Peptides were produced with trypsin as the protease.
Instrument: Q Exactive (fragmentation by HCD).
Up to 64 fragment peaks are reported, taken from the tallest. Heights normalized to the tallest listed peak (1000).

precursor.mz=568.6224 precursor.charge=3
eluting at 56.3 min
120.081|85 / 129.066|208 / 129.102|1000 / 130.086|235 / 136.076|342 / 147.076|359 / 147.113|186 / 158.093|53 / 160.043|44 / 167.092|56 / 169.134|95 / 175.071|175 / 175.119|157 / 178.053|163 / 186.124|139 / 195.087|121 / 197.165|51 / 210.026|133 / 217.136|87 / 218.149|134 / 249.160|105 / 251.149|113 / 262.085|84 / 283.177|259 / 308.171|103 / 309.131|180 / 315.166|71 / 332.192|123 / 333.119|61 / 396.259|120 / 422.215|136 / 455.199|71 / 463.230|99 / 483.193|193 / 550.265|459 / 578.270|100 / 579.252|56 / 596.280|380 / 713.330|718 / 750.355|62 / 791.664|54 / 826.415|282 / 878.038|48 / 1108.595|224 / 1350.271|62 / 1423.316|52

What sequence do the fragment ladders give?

The precursor ion at m/z 568.6224 carries charge 3+, so its neutral mass is 1702.845 Da.

The y ions, taken from the C-terminus, build up from water plus a proton (19.018):
y1 147.113: +128.095 = K
y2 218.149: +71.036 = A
y3 332.192: +114.043 = N
y4 463.230: +131.038 = M
y5 550.265: +87.035 = S
y6 713.330: +163.065 = Y
y7 826.415: +113.085 = L/I
y? 1108.595: +282.180 = a gap (residues unknown)
From the end of the y ladder to the whole peptide (MH+): 595.26 = a gap (residues unknown)

Here is the b series, read from the N-terminus and starting from a proton (1.007):
b2 175.071: +174.064 = a mass that would fit S + S
b? 483.193: +308.122 = a gap (residues unknown)
b? 596.280: +113.087 = L/I
b? 750.355: +154.075 = possibly G + P

Between the cleavages of b 750.355 and y 826.415, by the precursor mass: 128.09 = K

What the steps support is (174.064 Da)(308.122 Da)L(154.075 Da)KLYSMNAK; they leave the rest open. Each L may be isoleucine.

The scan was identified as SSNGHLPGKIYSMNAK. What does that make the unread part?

- SS: calculated 174.064, observed 174.064
- NGH: calculated 308.123, observed 308.122
- PG: calculated 154.074, observed 154.075
Calculated mass 1702.846 Da; observed 1702.845 Da.

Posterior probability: 99%
Peak labels:
147.113	y1
218.149	y2
332.192	y3
463.230	y4
550.265	y5
713.330	y6
826.415	y7
1108.595	y10
175.071	b2
483.193	b5
596.280	b6
750.355	b8
129.102	y1-H2O
130.086	y1-NH3
315.166	y3-NH3
578.270	b6-H2O
579.252	b6-NH3
147.076	a2
455.199	a5
167.092	int. GH-CO
186.124	int. GK
195.087	int. GH
251.149	int. HL
283.177	int. PGK
308.171	int. GHL
309.131	int. NGH
333.119	int. SMN
396.259	int. LPGK
422.215	int. NGHL
136.076	Imm-Y